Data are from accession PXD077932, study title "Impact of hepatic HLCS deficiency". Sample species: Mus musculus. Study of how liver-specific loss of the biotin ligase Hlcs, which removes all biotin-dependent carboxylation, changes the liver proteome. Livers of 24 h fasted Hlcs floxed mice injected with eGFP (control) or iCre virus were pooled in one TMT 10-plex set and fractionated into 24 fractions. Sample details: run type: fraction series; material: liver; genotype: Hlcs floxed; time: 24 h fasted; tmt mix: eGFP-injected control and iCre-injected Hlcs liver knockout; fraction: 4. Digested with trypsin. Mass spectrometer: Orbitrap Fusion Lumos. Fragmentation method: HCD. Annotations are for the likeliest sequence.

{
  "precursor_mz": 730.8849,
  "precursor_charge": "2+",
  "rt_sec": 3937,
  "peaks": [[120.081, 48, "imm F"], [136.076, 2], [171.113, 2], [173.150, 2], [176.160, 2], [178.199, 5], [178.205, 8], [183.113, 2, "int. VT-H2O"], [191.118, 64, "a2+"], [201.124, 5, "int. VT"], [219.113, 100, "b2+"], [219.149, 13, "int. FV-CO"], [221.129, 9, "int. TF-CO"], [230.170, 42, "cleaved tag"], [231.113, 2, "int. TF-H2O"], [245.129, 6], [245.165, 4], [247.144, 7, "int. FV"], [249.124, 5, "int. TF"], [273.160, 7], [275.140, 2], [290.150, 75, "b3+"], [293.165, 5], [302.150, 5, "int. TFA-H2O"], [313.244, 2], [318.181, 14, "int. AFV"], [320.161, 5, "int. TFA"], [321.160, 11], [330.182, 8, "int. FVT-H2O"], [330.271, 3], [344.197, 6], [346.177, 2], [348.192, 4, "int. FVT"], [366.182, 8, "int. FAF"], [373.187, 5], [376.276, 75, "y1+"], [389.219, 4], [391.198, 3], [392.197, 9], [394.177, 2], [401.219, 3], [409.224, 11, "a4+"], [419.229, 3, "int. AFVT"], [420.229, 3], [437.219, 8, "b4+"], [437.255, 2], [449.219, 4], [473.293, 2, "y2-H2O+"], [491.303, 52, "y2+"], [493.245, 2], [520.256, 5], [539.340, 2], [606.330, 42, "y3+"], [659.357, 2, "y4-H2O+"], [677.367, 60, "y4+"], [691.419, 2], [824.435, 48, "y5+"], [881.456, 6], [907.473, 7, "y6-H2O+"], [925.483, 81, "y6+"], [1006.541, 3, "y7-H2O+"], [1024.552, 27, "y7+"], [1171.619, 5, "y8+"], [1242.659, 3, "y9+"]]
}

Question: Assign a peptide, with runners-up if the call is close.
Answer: AFAFVTFADDK[TMT6plex]
ID confidence: 99%
Could also be: nothing close

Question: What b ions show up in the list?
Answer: b2, b3 and b4.

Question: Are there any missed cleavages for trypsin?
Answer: None.

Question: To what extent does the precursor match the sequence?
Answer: The m/z should be 730.8848 in theory, so the error is +0.2 ppm.